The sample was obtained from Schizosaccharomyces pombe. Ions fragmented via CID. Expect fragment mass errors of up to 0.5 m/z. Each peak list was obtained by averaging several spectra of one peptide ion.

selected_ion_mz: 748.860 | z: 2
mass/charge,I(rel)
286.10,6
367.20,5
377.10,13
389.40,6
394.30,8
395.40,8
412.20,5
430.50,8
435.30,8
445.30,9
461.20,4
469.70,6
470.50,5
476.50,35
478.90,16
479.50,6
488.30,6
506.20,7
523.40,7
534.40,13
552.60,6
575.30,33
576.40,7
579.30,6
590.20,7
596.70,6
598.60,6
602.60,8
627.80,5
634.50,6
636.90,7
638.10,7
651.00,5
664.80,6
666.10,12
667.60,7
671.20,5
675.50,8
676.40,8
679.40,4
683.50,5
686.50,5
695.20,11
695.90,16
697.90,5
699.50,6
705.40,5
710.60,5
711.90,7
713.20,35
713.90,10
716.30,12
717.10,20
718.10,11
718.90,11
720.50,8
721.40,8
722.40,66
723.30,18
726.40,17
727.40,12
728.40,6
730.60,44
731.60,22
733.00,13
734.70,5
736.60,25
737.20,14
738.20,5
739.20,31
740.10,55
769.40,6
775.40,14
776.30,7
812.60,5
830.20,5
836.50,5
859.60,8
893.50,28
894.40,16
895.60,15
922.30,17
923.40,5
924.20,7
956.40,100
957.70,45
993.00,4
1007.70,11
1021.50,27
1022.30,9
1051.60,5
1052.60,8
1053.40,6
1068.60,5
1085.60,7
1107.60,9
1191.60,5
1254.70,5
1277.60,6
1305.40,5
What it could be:
1. Q(-17.03)NGEEPHFVSTIR 0.99
Mods: cyclisation to pyroglutamate on Q1 | Molecular formula: C65H97N19O22 | Intensity explained: 36% | Bonds covered: 7 of 12 | Protein match: PAN2-PAN3 deadenylation complex catalytic subunit pan2 (pan2, Q09798) | Species: Schizosaccharomyces pombe
What each peak is: {"y3+": 389.40, "y4+": 476.50, "y5+": 575.30, "y6+": 722.40, "y7+": 859.60, "y7++": 430.50, "y8+": 956.40, "y8++": 478.90, "y9+": 1085.60, "b4+": 412.20, "b7+": 775.40, "b8+": 922.30, "b9+": 1021.50, "y6-NH3+": 705.40, "y9-NH3+": 1068.60, "b4-H2O+": 394.30, "b11-H2O+": 1191.60, "parent-H2O++": 740.10, "y5+ isotope": 576.40, "y6+ isotope": 723.30, "b7+ isotope": 776.30, "b8+ isotope": 923.40}